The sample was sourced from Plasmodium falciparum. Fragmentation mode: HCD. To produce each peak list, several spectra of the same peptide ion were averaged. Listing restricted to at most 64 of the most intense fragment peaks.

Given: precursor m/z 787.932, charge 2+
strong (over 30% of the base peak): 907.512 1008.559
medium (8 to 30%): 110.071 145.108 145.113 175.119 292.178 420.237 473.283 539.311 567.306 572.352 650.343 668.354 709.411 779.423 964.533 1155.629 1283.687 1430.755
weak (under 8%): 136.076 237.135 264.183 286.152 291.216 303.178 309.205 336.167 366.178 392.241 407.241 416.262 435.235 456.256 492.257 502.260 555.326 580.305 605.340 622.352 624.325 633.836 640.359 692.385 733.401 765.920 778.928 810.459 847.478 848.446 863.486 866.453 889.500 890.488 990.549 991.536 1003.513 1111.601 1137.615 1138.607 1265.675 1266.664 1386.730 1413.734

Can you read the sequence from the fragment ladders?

Neutral precursor mass: 1573.849 Da, from m/z 787.932 at charge 2+.

Series: y; read from: C-terminus; start: water plus a proton (19.018):
y1 175.119: +156.101 = R
y2 303.178: +128.059 = Q
y3 416.262: +113.084 = L/I
y4 473.283: +57.021 = G
y5 572.352: +99.069 = V
y6 709.411: +137.059 = H
y7 810.459: +101.048 = T
y8 907.512: +97.053 = P
y9 1008.559: +101.047 = T
y10 1155.629: +147.070 = F
y11 1283.687: +128.058 = Q
Step from the last y ion to MH+: 291.17 = F with the terminal +144.10

b ions in order from the N-terminus, measured from a proton (1.007):
b1 292.178: +291.171 = F with the terminal +144.10
b2 420.237: +128.059 = Q
b3 567.306: +147.069 = F
b4 668.354: +101.048 = T
b6 866.453: +198.099 = possibly P + T
b7 1003.513: +137.060 = H

Matched to (+144.10)-FQFTPTHVGLQR, 1573.849 Da calc. The ladders do not distinguish L from I.

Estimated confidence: 0.99
Annotated peaks:
* 110.071 = immonium H
* 145.108 = tag ion
* 175.119 = y1
* 237.135 = internal-HV
* 264.183 = a1
* 286.152 = y2-17
* 292.178 = b1
* 303.178 = y2
* 336.167 = internal-PTH
* 392.241 = a2
* 407.241 = internal-HVGL
* 416.262 = y3
* 420.237 = b2
* 435.235 = internal-PTHV
* 456.256 = y4-17
* 473.283 = y4
* 492.257 = internal-PTHVG
* 502.260 = b7^2
* 539.311 = a3
* 555.326 = y5-17
* 567.306 = b3
* 572.352 = y5
* 580.305 = b9^2
* 605.340 = internal-PTHVGL
* 633.836 = y11-17^2
* 640.359 = a4
* 650.343 = b4-18
* 668.354 = b4
* 692.385 = y6-17
* 709.411 = y6
* 778.928 = precursor-18^2
* 779.423 = precursor-17^2
* 810.459 = y7
* 848.446 = b6-18
* 866.453 = b6
* 889.500 = y8-18
* 890.488 = y8-17
* 907.512 = y8
* 990.549 = y9-18
* 991.536 = y9-17
* 1003.513 = b7
* 1008.559 = y9
* 1137.615 = y10-18
* 1138.607 = y10-17
* 1155.629 = y10
* 1265.675 = y11-18
* 1266.664 = y11-17
* 1283.687 = y11